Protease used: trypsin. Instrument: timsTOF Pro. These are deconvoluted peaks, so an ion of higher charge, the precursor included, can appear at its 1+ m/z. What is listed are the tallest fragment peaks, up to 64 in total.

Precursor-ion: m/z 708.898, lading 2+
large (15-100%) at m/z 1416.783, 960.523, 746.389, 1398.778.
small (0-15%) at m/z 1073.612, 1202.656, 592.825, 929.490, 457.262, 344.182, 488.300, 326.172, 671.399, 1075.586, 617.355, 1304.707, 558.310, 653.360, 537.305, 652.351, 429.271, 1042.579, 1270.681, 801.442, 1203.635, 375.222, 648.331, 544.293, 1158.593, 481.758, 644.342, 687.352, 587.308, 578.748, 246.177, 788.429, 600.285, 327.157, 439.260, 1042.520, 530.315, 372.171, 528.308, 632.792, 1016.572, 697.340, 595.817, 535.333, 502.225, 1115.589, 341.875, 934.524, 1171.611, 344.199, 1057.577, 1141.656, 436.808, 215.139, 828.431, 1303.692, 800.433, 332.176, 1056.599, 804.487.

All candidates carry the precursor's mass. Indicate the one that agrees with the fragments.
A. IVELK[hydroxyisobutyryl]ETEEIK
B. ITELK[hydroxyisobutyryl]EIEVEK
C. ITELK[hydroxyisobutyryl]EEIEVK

C, i.e. ITELK[hydroxyisobutyryl]EEIEVK. The b and y ion matches total 5 for A, 17 for B and 20 for C.

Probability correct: 0.90
Peaks accounted for: {"y2": 246.177, "y3": 375.222, "y4": 488.300, "y5": 617.355, "y6": 746.389, "y7": 960.523, "y8": 1073.612, "y8²⁺": 537.305, "y9": 1202.656, "y10": 1303.692, "y10²⁺": 652.351, "b2": 215.139, "b3": 344.182, "b4": 457.262, "b5": 671.399, "b6": 800.433, "b7": 929.490, "b8": 1042.579, "b9": 1171.611, "b10": 1270.681, "y8-NH3": 1056.599, "y8-H2O²⁺": 528.308, "y9-H2O²⁺": 592.825, "b3-H2O": 326.172, "b4-H2O": 439.260, "a4": 429.271, "precursor": 1416.783, "TELK[hydroxyisobutyryl] internal": 558.310}